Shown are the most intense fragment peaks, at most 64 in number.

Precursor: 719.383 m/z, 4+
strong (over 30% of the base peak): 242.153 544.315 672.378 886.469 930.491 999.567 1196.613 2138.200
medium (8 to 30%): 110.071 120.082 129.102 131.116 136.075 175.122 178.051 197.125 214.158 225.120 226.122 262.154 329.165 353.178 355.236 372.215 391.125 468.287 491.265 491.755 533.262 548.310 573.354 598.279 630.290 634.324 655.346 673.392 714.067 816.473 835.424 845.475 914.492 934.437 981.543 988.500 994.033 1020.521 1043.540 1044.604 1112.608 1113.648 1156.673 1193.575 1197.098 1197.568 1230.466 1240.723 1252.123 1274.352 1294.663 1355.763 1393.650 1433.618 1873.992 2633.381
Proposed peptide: LQLQYQNITC[+57.0215]EKDKLLDVQQQLR
Probability correct: 0.99
Modifications: carbamidomethylation on C10 | Bond coverage: 12 of 22 | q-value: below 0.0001 | Measured neutral mass: 2873.503 Da | Order taken from the database: L1-Q2, Y5-N7, T9-K12, K14-L15, D17-V18, Q20-L22
Fragment matches: Imm-Y at 136.08, y1 at 175.12, a2 at 214.16, b2-NH3 at 225.12, b2 at 242.15, b3 at 355.24, internal-TC[+57.0215]E at 391.13, y4 at 544.32, y9-NH3^2 at 548.31, y5-NH3 at 655.35, y5 at 672.38, y7 at 886.47, y8-H2O at 981.54, y16^2 at 994.03, y8 at 999.57, b17-H2O^2 at 1043.54, y19^2 at 1196.61, y10 at 1240.72, y20-NH3^2 at 1252.12, y11 at 1355.76, y15 at 1873.99, y21 at 2633.38

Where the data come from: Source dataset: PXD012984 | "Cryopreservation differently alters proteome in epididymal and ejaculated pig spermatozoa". Taxonomy: Sus scrofa domesticus. Conditions of this sample: material: spermatozoa. Proteins were proteolysed with trypsin. The instrument used was TripleTOF 5600.